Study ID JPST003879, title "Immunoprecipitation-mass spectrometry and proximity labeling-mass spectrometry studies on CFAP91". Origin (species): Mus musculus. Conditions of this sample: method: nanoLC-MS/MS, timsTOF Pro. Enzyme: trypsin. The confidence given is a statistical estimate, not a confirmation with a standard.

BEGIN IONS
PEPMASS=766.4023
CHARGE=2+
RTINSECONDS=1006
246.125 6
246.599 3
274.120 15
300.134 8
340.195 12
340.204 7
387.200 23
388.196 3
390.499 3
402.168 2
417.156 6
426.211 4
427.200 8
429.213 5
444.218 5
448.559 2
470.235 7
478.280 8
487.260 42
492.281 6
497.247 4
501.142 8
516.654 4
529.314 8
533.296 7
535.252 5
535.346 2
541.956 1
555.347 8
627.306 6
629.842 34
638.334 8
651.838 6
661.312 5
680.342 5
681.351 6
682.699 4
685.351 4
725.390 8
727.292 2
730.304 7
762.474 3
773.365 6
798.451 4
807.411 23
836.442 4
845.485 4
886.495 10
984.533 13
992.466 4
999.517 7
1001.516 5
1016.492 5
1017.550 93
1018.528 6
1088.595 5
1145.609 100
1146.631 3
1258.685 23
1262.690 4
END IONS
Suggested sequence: SWLGAPIQFAWQK
Chance of being right: 90%
Other contenders: nothing close
Modifications: none | Chemical formula: C75H106N18O17 | Theoretical neutral mass: 1530.7983 Da | Matched intensity: 54% | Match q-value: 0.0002 | Order taken from the database: S1-W2, P6-I7, Q8-K13
Fragment annotation:
a2 246.125
b2 274.120
b3 387.200
b4-H2O 426.211
b4 444.218
b5-H2O 497.247
y11++ 629.842
b7 725.390
y6 807.411
b8-NH3 836.442
y8 1017.550
y9 1088.595
y10 1145.609
y11 1258.685